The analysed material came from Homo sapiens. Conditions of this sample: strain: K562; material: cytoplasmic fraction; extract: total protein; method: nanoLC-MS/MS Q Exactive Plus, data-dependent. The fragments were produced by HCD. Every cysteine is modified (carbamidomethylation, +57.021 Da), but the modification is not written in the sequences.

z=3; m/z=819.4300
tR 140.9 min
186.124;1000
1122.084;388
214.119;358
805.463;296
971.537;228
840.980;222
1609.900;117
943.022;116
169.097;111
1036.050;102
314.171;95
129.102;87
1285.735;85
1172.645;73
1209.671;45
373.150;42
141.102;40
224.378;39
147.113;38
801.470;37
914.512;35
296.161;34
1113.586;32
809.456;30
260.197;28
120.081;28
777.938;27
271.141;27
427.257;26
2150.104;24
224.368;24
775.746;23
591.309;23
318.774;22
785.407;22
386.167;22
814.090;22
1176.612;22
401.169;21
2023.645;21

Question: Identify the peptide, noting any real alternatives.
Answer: NVGDEGGFAPNILENKEGLELLK (99%)

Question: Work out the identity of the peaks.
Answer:
147.11  y1
260.20  y2
801.47  y7
1172.65  y10
1285.74  y11
1609.90  y14
805.46  y14^2+
840.98  y15^2+
914.51  y16^2+
943.02  y17^2+
971.54  y18^2+
1036.05  y19^2+
1122.08  y21^2+
214.12  b2
271.14  b3
386.17  b4
129.10  y1-H2O
186.12  a2
141.10  int. AP-CO
169.10  int. AP
401.17  int. VGDE
120.08  F immonium

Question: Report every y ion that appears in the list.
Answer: y1, y2, y7, y10, y11, y14, y15, y16, y17, y18, y19 and y21.

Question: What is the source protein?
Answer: Alpha-enolase (ENO1, P06733), residues 206 to 228.

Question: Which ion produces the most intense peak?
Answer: The ion at m/z 186.124 is a2, corresponding to the first 2 residues (NV), charge 1+, minus CO.

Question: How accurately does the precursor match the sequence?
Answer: We calculate m/z 819.4271, so the error is +3.5 ppm.